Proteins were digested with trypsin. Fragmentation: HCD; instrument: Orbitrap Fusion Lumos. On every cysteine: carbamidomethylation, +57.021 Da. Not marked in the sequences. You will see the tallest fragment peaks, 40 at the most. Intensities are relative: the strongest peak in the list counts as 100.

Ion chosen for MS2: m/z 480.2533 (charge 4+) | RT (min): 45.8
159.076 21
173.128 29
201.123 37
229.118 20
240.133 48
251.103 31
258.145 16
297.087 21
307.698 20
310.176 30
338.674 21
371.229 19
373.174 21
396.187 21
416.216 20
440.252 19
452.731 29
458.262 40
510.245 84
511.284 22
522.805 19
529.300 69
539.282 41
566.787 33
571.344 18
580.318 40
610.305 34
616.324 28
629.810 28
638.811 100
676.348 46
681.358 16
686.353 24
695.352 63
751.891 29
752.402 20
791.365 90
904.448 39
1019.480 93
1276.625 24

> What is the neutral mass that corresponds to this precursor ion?
By the relation M = (m/z − 1.00728) × 4, M is 1916.984 Da.

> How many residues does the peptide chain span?
17 residues long.

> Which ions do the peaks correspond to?
  310.18 y2
  539.28 y4
  676.35 y5
  338.67 y5^2+
  791.37 y6
  396.19 y6^2+
  904.45 y7
  452.73 y7^2+
  1019.48 y8
  510.25 y8^2+
  566.79 y9^2+
  610.31 y10^2+
  1276.63 y11
  638.81 y11^2+
  695.35 y12^2+
  751.89 y13^2+
  616.32 y16^3+
  159.08 b2
  416.22 b4
  529.30 b5
  629.81 y11-18^2+
  686.35 y12-18^2+
  511.28 b5-18
  681.36 b13-18^2+
  173.13 int(SI-28)
  201.12 int(SI)
  229.12 int(ID)
  240.13 int(EK-18)
  258.15 int(EK)
  371.23 int(EKL)
  373.17 int(GSID)
  458.26 int(SEKL)

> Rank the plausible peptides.
ASEKLLGSIDIDHTQYK, probability 99%

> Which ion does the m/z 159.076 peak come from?
m/z 159.076 is b2: the first 2 residues (AS), charge 1+.